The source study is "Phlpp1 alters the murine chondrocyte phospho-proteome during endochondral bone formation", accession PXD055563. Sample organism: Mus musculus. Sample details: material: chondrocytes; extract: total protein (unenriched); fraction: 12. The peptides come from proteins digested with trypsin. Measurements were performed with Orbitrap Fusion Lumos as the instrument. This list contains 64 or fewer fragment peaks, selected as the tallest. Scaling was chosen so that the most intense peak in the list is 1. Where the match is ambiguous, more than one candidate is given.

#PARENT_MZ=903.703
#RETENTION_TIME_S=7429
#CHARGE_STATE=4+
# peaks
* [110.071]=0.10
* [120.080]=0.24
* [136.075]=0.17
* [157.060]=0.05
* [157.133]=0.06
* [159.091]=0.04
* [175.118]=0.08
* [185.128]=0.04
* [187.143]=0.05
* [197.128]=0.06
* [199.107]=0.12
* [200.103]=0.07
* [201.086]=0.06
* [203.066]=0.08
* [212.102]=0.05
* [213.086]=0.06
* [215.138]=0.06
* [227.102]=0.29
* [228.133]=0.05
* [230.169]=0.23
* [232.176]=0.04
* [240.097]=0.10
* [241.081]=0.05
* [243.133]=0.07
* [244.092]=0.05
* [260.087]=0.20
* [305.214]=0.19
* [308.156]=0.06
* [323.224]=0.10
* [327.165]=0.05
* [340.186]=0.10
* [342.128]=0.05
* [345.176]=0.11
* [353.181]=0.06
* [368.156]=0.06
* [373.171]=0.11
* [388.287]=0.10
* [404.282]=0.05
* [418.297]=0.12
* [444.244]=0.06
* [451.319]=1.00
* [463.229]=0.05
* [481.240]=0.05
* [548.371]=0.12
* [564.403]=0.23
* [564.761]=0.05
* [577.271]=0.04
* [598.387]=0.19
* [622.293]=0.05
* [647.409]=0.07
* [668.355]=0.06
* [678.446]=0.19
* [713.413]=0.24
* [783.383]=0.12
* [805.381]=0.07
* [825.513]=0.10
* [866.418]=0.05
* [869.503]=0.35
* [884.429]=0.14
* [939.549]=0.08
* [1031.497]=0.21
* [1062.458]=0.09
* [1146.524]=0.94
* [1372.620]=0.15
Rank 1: SDGLVTDSSAELQALEQQLEEAQTENFNIK[+304.2071]
Confidence: 90%
Mods: a TMTpro tag on K30
Molecular formula: C147[13C]7H248N38[15N]2O59
Calculated monoisotopic mass: 3610.7811 Da
Share of listed intensity explained: 31%
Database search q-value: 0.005
Protein match: Early endosome antigen 1 (Eea1, Q8BL66)
Neutral mass: 3610.783 Da
Matched peaks: y1+ at 451.32; immonium F at 120.08; y2+ at 564.40; b3+ at 260.09; y3+ at 678.45; cleaved tag at 305.21; b4+ at 373.17; a4+ at 345.18; y4+ at 825.51; b11+ at 1062.46; b2+ at 203.07; y5+ at 939.55